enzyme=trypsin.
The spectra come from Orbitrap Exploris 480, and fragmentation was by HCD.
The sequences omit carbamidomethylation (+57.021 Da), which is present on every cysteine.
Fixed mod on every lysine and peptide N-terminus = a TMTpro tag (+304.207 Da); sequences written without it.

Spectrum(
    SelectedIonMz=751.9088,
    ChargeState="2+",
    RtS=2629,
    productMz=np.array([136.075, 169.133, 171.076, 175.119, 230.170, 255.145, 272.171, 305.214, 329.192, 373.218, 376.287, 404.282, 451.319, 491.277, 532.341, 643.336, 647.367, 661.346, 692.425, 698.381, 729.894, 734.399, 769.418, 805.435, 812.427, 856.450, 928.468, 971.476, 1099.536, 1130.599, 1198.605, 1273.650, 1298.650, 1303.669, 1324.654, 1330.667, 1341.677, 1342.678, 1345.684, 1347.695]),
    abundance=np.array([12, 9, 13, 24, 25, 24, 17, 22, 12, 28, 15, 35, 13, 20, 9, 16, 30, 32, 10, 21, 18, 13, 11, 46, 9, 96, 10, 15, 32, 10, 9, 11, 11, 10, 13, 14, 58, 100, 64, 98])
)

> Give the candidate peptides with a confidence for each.
VQDSAPVETPR
How sure: confident, 99%

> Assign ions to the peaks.
y8+ 856.450
b5+ 805.435
b1+ 404.282
y10+ 1099.536
b3+ 647.367
y3+ 373.218
y1+ 175.119
y2-NH3+ 255.145
cleaved tag 305.214
y6+ 698.381
y2+ 272.171
y9+ 971.476
a1+ 376.287
b4+ 734.399
y7+ 769.418
b8+ 1130.599
b2+ 532.341